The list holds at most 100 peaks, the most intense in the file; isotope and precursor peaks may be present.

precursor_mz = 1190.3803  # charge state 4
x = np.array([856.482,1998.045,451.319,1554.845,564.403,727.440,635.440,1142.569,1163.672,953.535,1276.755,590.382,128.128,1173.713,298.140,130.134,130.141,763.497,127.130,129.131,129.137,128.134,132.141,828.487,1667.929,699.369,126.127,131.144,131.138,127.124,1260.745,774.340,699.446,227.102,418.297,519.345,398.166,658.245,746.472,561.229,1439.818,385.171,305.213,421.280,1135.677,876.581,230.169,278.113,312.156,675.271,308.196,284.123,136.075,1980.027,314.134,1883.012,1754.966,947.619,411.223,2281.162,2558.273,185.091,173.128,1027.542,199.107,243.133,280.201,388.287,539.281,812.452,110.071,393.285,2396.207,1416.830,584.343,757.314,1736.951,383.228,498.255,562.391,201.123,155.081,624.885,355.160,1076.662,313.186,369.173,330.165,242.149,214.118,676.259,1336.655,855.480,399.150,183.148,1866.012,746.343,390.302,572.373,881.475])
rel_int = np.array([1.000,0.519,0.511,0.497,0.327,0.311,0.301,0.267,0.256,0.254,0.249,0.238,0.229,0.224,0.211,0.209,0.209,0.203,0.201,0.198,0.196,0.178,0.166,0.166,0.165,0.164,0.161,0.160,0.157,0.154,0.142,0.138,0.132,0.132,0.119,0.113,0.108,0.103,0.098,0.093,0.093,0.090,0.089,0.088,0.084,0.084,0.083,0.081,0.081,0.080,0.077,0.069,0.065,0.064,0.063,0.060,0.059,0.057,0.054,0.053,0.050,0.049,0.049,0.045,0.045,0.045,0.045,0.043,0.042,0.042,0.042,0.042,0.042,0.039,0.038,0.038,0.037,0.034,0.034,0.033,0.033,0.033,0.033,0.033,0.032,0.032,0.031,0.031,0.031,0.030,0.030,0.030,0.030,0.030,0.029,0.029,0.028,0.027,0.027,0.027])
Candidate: (tmtpro)-LTAHEPPLLYDLSQDPGENYNVLESIEGVSPEALQALK(tmtpro)
ID confidence: 99%
Error: -0.3 ppm
Matched intensity: 90%
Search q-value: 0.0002
Order not shown by the fragments: P7-L8, P16-E18, N19-Y20, V22-E27, G28-V29
Peak labels:
451.319	y1
564.403	y2
635.440	y3
763.497	y4
876.581	y5
947.619	y6
1076.662	y7
1173.713	y8
1260.745	y9
1416.830	y11
418.297	b1
519.345	b2
590.382	b3
727.440	b4
856.482	b5
953.535	b6
1163.672	b8
1276.755	b9
1439.818	b10
1554.845	b11
1667.929	b12
1754.966	b13
1883.012	b14
1998.045	b15
2281.162	b18
2558.273	b20
1336.655	b21++
746.472	y4-NH3
572.373	b3-H2O
1736.951	b13-H2O
1980.027	b15-H2O
390.302	a1
562.391	a3
699.446	a4
828.487	a5
1135.677	a8
155.081	PG internal
173.128	LS-CO internal
185.091	SP internal
199.107	EP-CO internal
201.123	LS internal
214.118	NV internal
227.102	EP internal
242.149	LQ internal
243.133	LE internal
278.113	NY internal
284.123	PGE internal
298.140	PEA internal
308.196	PPL internal
312.156	LES-H2O internal
313.186	ALQ internal
314.134	SPE internal
330.165	LES internal
385.171	SPEA internal
398.166	QDPG internal
399.150	DPGE internal
411.223	PEAL internal
421.280	PPLL internal
539.281	PEALQ internal
561.229	PGENY internal
584.343	PPLLY internal
675.271	PGENYN internal
699.369	PPLLYD internal
110.071	imm(H)
136.075	imm(Y)
305.213	cleaved tag
126.127	reporter
127.124	reporter
127.130	reporter
128.128	reporter
128.134	reporter
129.131	reporter
129.137	reporter
130.134	reporter
130.141	reporter
131.138	reporter
131.144	reporter
132.141	reporter

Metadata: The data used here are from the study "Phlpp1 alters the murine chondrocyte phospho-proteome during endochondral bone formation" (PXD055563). The sample derives from Mus musculus. Enzyme: trypsin. Source instrument: Orbitrap Fusion Lumos.